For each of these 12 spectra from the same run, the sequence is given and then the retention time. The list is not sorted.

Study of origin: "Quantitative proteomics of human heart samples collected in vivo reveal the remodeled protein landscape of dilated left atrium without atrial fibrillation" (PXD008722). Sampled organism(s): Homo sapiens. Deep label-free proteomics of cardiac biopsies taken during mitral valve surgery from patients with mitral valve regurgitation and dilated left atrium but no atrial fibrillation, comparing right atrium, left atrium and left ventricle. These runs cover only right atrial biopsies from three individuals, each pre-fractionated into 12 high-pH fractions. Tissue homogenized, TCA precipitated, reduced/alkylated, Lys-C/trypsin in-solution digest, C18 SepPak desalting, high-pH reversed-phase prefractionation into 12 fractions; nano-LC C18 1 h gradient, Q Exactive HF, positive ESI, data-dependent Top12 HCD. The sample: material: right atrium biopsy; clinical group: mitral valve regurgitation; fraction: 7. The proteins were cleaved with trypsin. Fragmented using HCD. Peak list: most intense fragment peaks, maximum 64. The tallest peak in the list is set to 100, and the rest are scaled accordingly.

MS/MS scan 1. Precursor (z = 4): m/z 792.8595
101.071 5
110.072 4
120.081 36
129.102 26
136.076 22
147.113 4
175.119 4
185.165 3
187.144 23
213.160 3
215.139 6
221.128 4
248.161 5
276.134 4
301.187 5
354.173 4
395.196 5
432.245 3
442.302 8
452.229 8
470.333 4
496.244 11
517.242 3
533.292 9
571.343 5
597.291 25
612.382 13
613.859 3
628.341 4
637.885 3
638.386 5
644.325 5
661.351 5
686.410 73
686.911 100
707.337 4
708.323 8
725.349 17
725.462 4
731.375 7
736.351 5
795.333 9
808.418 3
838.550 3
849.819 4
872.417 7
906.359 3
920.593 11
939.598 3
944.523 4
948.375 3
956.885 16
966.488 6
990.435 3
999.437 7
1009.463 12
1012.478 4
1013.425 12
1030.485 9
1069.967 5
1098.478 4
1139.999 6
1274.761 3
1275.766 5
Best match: TIKVEC(cam)YDYDNDGSHDLIGTFQTTM(ox)TK (99%)
Labelled peaks:
101.071: Imm-Q
110.072: Imm-H
120.081: Imm-F
129.102: y1-H2O
136.076: Imm-Y
147.113: y1
187.144: a2
215.139: b2
248.161: y2
276.134: internal FQ
354.173: y6-H2O²⁺
395.196: y3
432.245: y4-CH4SO
442.302: b4
496.244: y4
517.242: internal KVEC(cam)
533.292: y5-CH4SO
571.343: b5
597.291: y5
661.351: y6-CH4SO
707.337: y6-H2O
708.323: y6-NH3
725.349: y6
731.375: b6
808.418: y7-CH4SO
872.417: y7
948.375: b16-NH3²⁺
956.885: b16²⁺
966.488: y9-CH4SO
990.435: y18-NH3²⁺
1009.463: b8
1012.478: y9-H2O
1013.425: b17²⁺
1030.485: y9
1069.967: b18²⁺
1098.478: b19²⁺
1139.999: b20-H2O²⁺
Recorded at 43.1 min

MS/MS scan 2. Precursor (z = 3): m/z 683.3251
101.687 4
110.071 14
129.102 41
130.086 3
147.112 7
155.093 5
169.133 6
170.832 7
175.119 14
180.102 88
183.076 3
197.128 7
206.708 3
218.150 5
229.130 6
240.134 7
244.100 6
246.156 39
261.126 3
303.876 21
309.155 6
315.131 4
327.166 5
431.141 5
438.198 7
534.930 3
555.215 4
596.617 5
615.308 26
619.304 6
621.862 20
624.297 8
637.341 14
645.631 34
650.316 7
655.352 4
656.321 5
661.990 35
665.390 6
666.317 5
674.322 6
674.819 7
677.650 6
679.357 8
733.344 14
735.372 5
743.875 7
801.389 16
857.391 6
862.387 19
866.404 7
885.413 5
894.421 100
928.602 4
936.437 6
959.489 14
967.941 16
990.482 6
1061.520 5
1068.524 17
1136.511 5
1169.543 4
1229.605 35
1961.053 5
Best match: LM(ox)GEDEKPAAKENSEGAGAK (99%)
Labelled peaks:
129.102: y1-H2O
130.086: y1-NH3
147.112: y1
197.128: b2-CH4SO
218.150: y2
240.134: internal PAA
261.126: b2
315.131: internal EGAG
431.141: internal GEDE
596.617: y18³⁺
615.308: y13²⁺
619.304: y7
645.631: y19³⁺
661.990: precursor-CH4SO³⁺
677.650: precursor-NH3³⁺
679.357: y14²⁺
733.344: y8
743.875: y15²⁺
801.389: y16²⁺
857.391: y17-NH3²⁺
862.387: y9
885.413: y18-H2O²⁺
894.421: y18²⁺
967.941: y19²⁺
990.482: y10
1061.520: y11
1169.543: b11-NH3
1229.605: y13
Recorded at 9.1 min

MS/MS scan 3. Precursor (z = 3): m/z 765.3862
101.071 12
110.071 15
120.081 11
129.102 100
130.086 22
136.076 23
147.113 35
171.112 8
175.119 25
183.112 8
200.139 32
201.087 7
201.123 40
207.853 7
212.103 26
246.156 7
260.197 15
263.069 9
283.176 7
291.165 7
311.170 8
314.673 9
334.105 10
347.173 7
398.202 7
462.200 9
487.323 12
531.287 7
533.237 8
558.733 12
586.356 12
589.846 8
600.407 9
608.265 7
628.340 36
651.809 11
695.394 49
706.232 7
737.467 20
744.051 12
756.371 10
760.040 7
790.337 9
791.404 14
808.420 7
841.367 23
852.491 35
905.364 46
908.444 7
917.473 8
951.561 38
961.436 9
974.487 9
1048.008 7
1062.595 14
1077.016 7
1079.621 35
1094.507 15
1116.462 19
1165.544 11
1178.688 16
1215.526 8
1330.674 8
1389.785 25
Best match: AKM(ox)DAEQDPNVQVDHLNLLK (99%)
Labelled peaks:
101.071: Imm-Q
110.071: Imm-H
129.102: y1-H2O
130.086: y1-NH3
147.113: y1
183.112: b2-NH3
200.139: b2
201.087: internal AE
212.103: internal PN
260.197: y2
263.069: internal M(ox)D
283.176: b3-CH4SO
311.170: internal PNV
334.105: internal M(ox)DA
347.173: b3
398.202: b4-CH4SO
462.200: b4
487.323: y4
533.237: b5
558.733: b10²⁺
589.846: y10²⁺
600.407: y5
608.265: b11²⁺
695.394: y12²⁺
737.467: y6
744.051: precursor-CH4SO³⁺
790.337: b7
808.420: y14-NH3²⁺
841.367: b8-CH4SO
852.491: y7
905.364: b8
951.561: y8
961.436: b17²⁺
974.487: y17²⁺
1048.008: y18²⁺
1062.595: y9-NH3
1079.621: y9
1116.462: b10
1178.688: y10
1215.526: b11
1389.785: y12
Recorded at 34.3 min

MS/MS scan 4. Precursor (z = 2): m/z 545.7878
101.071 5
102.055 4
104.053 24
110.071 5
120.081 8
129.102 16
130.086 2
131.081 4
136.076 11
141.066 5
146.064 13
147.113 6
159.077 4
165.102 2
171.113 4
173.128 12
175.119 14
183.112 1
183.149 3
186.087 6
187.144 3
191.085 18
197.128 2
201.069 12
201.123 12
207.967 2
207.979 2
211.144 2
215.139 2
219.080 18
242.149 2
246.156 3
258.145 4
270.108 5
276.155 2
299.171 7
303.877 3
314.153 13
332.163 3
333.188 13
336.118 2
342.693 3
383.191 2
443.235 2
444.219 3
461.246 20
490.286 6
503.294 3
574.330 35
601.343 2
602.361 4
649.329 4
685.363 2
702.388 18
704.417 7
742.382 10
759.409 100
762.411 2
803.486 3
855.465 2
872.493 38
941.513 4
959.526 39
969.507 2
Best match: MSLGQLQSAR (99%)
Labelled peaks:
101.071: Imm-Q
104.053: Imm-M
131.081: internal SA-CO
141.066: internal SA-H2O
159.077: internal SA
171.113: internal LG
173.128: internal SL-CO
175.119: y1
183.112: internal SL-H2O
186.087: internal GQ
191.085: a2
201.069: b2-H2O
201.123: internal SL
219.080: b2
242.149: internal QL
246.156: y2
258.145: internal SLG
299.171: internal LGQ
314.153: b3-H2O
332.163: b3
333.188: y3
342.693: y6-H2O²⁺
443.235: y4-H2O
444.219: y4-NH3
461.246: y4
574.330: y5
685.363: y6-NH3
702.388: y6
742.382: y7-NH3
759.409: y7
855.465: y8-NH3
872.493: y8
941.513: y9-H2O
959.526: y9
Recorded at 27.8 min

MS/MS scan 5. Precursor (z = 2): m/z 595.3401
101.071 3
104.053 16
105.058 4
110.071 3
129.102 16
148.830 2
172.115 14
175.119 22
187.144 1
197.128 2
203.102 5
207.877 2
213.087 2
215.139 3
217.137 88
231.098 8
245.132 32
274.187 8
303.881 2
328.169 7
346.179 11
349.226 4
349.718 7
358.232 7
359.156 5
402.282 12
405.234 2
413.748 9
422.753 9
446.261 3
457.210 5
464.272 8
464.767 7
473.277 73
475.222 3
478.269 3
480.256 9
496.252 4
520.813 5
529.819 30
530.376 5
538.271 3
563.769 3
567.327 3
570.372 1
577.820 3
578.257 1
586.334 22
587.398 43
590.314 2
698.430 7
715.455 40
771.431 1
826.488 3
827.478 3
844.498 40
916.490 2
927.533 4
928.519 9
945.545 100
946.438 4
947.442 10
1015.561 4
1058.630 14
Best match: MLTEQGKKVR (99%)
Labelled peaks:
101.071: Imm-Q
104.053: Imm-M
175.119: y1
187.144: internal LT-CO
197.128: internal LT-H2O
203.102: internal TE-CO
213.087: internal TE-H2O
215.139: internal LT
217.137: a2
231.098: internal TE
245.132: b2
274.187: y2
328.169: b3-H2O
346.179: b3
349.718: y6-NH3²⁺
358.232: y6²⁺
359.156: internal TEQ
402.282: y3
413.748: y7-H2O²⁺
422.753: y7²⁺
457.210: b4-H2O
464.272: y8-H2O²⁺
464.767: y8-NH3²⁺
473.277: y8²⁺
475.222: b4
520.813: y9-H2O²⁺
529.819: y9²⁺
530.376: y4
570.372: y5-NH3
586.334: precursor-H2O²⁺
587.398: y5
698.430: y6-NH3
715.455: y6
826.488: y7-H2O
827.478: y7-NH3
844.498: y7
916.490: b8
927.533: y8-H2O
928.519: y8-NH3
945.545: y8
1015.561: b9
1058.630: y9
Recorded at 7.6 min

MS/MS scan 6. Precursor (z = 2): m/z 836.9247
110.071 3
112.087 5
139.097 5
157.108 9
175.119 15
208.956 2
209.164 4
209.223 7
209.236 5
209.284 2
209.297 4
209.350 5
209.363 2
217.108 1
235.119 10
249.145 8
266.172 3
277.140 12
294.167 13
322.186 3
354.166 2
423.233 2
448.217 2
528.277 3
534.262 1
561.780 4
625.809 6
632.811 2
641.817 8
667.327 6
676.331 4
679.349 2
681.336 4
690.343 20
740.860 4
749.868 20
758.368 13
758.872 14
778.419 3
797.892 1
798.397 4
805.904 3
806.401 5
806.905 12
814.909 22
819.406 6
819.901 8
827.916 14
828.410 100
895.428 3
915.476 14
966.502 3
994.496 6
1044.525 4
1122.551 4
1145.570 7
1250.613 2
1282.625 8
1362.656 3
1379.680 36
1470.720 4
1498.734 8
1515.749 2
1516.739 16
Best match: RHPHTEHVQQTFR (99%)
Labelled peaks:
110.071: Imm-H
112.087: Imm-R-NH3
157.108: y1-H2O
175.119: y1
235.119: internal HP
266.172: a2
277.140: b2-NH3
294.167: b2
322.186: y2
423.233: y3
448.217: b7²⁺
528.277: b4
534.262: y4-NH3
561.780: b9²⁺
625.809: b10²⁺
632.811: y10-H2O²⁺
641.817: y10²⁺
667.327: b11-H2O²⁺
676.331: b11²⁺
679.349: y5
681.336: y11-H2O²⁺
690.343: y11²⁺
740.860: b12-H2O²⁺
749.868: b12²⁺
758.368: b6
758.872: y12²⁺
778.419: y6
827.916: precursor-H2O²⁺
828.410: precursor-NH3²⁺
895.428: b7
915.476: y7
966.502: a8
994.496: b8
1044.525: y8
1122.551: b9
1145.570: y9
1250.613: b10
1282.625: y10
1362.656: y11-NH3
1379.680: y11
1498.734: b12
1516.739: y12
Recorded at 6.2 min

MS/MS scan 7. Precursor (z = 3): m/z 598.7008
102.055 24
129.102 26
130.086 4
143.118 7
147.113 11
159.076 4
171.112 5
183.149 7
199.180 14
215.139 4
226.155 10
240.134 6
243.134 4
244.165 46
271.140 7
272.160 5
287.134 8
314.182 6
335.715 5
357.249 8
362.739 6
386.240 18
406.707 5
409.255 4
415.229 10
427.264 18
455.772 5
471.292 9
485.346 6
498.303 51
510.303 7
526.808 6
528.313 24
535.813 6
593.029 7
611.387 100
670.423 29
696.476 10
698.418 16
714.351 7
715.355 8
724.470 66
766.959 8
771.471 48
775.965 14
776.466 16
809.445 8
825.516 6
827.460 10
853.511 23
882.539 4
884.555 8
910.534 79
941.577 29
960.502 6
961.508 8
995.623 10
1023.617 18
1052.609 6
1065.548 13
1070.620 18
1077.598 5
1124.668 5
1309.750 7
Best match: RLLDLLEGLTGQKLPK (99%)
Labelled peaks:
102.055: Imm-E
129.102: y1-H2O
130.086: y1-NH3
143.118: internal GL-CO
147.113: y1
159.076: internal TG
171.112: internal GL
215.139: internal LT
226.155: y2-H2O
243.134: internal LE
244.165: y2
272.160: internal GLT
287.134: internal TGQ
314.182: internal GQK
335.715: y6²⁺
357.249: y3
362.739: b6²⁺
386.240: y7²⁺
415.229: internal TGQK
427.264: b7²⁺
455.772: b8²⁺
471.292: y9²⁺
485.346: y4
498.303: b4
526.808: y10-H2O²⁺
535.813: y10²⁺
593.029: precursor-NH3³⁺
611.387: b5
670.423: y6
696.476: a6
724.470: b6
766.959: b14-H2O²⁺
771.471: y7
775.965: b14²⁺
776.466: b14²⁺ isotope
825.516: a7
853.511: b7
882.539: a8
884.555: y8
910.534: b8
941.577: y9
995.623: a9
1023.617: b9
1052.609: y10-H2O
1070.620: y10
1124.668: b10
1309.750: b12
Recorded at 54.3 min

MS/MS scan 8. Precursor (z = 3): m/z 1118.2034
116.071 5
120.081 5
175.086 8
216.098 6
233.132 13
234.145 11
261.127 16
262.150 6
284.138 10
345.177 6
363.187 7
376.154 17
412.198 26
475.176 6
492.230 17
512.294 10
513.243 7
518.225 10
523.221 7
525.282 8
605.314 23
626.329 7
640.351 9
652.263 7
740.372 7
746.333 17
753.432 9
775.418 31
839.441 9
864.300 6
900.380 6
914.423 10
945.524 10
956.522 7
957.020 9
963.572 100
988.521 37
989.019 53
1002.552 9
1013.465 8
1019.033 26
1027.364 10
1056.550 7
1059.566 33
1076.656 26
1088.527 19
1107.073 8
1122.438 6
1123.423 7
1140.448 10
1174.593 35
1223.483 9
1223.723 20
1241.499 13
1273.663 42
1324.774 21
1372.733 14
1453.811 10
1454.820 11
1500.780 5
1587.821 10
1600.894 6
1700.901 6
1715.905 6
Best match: MNEDTGTDYITPWQLSQVVDGGGIGIIEESK (99%)
Labelled peaks:
234.145: y2
345.177: y3-H2O
363.187: y3
412.198: internal PWQ
492.230: y4
513.243: internal TPWQ
525.282: internal PWQL
605.314: y5
740.372: internal PWQLSQ
775.418: y7
864.300: b8
945.524: y9
1002.552: y10
1027.364: b9
1056.550: y20²⁺
1059.566: y11
1107.073: y21²⁺
1122.438: b10-H2O
1123.423: b10-NH3
1140.448: b10
1174.593: y12
1223.483: b11-H2O
1241.499: b11
1273.663: y13
1372.733: y14
1500.780: y15
1587.821: y16
1700.901: y17
Recorded at 56.9 min

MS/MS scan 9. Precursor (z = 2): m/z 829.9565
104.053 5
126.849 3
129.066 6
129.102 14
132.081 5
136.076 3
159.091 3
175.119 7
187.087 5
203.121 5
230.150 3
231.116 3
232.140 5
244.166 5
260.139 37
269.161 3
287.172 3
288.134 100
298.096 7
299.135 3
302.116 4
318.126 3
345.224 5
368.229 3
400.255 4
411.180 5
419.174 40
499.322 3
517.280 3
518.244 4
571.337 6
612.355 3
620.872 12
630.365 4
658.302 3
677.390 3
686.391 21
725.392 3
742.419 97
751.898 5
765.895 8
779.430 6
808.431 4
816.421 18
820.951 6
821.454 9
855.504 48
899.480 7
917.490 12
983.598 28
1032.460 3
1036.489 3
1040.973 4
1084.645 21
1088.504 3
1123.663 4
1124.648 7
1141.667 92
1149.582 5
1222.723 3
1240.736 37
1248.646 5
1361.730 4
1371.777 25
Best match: TWMVGTKLPNSVLGR (99%)
Labelled peaks:
104.053: Imm-M
159.091: Imm-W
175.119: y1
203.121: internal MV-CO
230.150: internal TK
231.116: internal MV
232.140: y2
260.139: a2
269.161: internal GTK-H2O
287.172: internal GTK
288.134: b2
299.135: internal PNS
318.126: internal WM
345.224: y3
400.255: internal GTKL
419.174: b3
518.244: b4
571.337: y11²⁺
612.355: y12-NH3²⁺
620.872: y12²⁺
658.302: b6-H2O
677.390: y13-H2O²⁺
686.391: y13²⁺
725.392: y7-NH3
742.419: y7
779.430: y14²⁺
820.951: precursor-H2O²⁺
821.454: precursor-H2O²⁺ isotope
855.504: y8
899.480: b8-H2O
917.490: b8
983.598: y9
1084.645: y10
1123.663: y11-H2O
1124.648: y11-NH3
1141.667: y11
1222.723: y12-H2O
1240.736: y12
1371.777: y13
Recorded at 45.5 min

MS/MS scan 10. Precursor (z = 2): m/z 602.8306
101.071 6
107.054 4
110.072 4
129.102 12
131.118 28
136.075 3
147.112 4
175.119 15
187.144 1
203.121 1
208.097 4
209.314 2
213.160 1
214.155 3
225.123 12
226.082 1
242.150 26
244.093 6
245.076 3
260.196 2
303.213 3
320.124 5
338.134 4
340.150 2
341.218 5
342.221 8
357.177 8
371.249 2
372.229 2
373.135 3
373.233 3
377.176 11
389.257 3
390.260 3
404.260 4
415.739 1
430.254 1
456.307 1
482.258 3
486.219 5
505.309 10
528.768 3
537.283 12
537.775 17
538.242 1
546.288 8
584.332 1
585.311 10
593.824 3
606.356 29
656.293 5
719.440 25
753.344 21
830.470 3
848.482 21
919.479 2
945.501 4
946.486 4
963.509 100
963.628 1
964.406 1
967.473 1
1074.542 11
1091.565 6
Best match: LQDELTTTKR (99%)
Labelled peaks:
101.071: Imm-Q
175.119: y1
214.155: a2
225.123: b2-NH3
242.150: b2
244.093: internal QD
245.076: internal DE
303.213: y2
340.150: b3-NH3
357.177: b3
373.135: internal QDE
404.260: y3
415.739: y7-H2O²⁺
482.258: y8²⁺
486.219: b4
505.309: y4
537.283: y9-H2O²⁺
537.775: y9-NH3²⁺
546.288: y9²⁺
593.824: precursor-H2O²⁺
606.356: y5
719.440: y6
830.470: y7-H2O
848.482: y7
945.501: y8-H2O
946.486: y8-NH3
963.509: y8
1074.542: y9-NH3
1091.565: y9
Recorded at 12.9 min

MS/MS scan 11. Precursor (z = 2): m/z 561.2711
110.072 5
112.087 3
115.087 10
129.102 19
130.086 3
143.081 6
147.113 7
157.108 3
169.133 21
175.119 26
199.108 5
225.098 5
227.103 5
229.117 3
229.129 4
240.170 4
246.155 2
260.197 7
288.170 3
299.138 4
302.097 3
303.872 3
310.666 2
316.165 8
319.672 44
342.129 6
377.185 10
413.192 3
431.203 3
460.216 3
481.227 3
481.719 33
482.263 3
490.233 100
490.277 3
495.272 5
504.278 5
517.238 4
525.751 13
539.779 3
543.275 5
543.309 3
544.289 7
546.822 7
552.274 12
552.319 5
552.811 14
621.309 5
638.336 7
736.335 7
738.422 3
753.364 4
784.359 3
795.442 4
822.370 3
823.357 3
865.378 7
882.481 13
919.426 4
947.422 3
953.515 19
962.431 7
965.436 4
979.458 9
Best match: AAPEDSGRYR (99%)
Labelled peaks:
112.087: Imm-R-NH3
115.087: a2
143.081: b2
157.108: y1-H2O
175.119: y1
199.108: internal PE-CO
227.103: internal PE
310.666: y5-H2O²⁺
319.672: y5²⁺
342.129: internal PED
377.185: y6²⁺
481.227: y8-H2O²⁺
481.719: y8-NH3²⁺
490.233: y8²⁺
517.238: y9-NH3²⁺
525.751: y9²⁺
621.309: y5-NH3
638.336: y5
736.335: y6-NH3
753.364: y6
784.359: b8
865.378: y7-NH3
919.426: a9
947.422: b9
962.431: y8-NH3
979.458: y8
Recorded at 7.7 min

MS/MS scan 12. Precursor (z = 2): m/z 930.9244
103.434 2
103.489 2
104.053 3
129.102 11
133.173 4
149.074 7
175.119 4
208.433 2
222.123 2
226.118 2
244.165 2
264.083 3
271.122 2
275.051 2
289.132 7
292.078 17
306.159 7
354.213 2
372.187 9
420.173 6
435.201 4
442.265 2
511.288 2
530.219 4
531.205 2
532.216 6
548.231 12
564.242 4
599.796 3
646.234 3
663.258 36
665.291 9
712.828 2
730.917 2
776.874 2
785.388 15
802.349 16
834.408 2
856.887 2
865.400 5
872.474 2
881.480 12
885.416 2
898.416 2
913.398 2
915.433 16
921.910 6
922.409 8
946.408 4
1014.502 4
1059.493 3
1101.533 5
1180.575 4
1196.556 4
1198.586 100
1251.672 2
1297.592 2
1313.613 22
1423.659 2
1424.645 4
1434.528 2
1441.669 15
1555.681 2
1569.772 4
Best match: MC(cam)KQDPSVLHTEEMR (99%)
Labelled peaks:
104.053: Imm-M
175.119: y1
264.083: a2
289.132: y2-NH3
292.078: b2
306.159: y2
372.187: internal KQD
420.173: b3
435.201: y3
530.219: b4-H2O
531.205: b4-NH3
532.216: internal C(cam)KQD
548.231: b4
564.242: y4
599.796: y10²⁺
646.234: b5-NH3
663.258: b5
665.291: y5
712.828: y12-NH3²⁺
776.874: y13-NH3²⁺
785.388: y13²⁺
802.349: y6
856.887: y14-NH3²⁺
865.400: y14²⁺
915.433: y7
921.910: precursor-H2O²⁺
922.409: precursor-NH3²⁺
946.408: b8
1014.502: y8
1059.493: b9
1101.533: y9
1180.575: y10-H2O
1196.556: b10
1198.586: y10
1297.592: b11
1313.613: y11
1423.659: y12-H2O
1424.645: y12-NH3
1441.669: y12
1555.681: b13
1569.772: y13
Recorded at 19.4 min